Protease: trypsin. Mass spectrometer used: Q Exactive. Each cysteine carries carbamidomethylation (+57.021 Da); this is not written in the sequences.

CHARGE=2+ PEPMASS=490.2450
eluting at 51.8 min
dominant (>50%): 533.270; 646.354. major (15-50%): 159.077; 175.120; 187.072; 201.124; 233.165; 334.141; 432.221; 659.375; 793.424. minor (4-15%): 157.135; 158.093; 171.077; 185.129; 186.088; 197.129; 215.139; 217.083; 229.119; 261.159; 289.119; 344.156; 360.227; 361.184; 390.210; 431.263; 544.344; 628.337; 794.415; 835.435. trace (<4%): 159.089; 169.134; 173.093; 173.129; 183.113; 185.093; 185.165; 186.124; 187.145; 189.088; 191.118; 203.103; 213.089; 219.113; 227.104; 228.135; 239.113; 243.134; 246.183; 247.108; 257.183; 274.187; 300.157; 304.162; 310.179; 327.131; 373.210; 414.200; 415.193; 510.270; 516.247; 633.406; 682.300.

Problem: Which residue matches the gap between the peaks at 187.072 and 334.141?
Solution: The gap amounts to 147.069; the matching residue is phenylalanine (F) at residue mass 147.068.

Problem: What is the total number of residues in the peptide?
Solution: It contains 9 residues.

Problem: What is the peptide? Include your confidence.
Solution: DAFLTAGER [0.99]

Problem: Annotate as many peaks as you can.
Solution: 158.093 (y1-17) | 159.077 (a2) | 173.093 (int(TA)) | 175.120 (y1) | 187.072 (b2) | 187.145 (int(LT-28)) | 191.118 (int(AF-28)) | 197.129 (int(LT-18)) | 215.139 (int(LT)) | 219.113 (int(AF)) | 233.165 (int(FL-28)) | 261.159 (int(FL)) | 304.162 (y2) | 334.141 (b3) | 344.156 (y3-17) | 361.184 (y3) | 415.193 (y4-17) | 432.221 (y4) | 516.247 (y5-17) | 533.270 (y5) | 628.337 (y6-18) | 646.354 (y6) | 793.424 (y7)

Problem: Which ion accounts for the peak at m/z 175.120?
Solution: m/z 175.120 = y1; the last residue (R), charge 1+.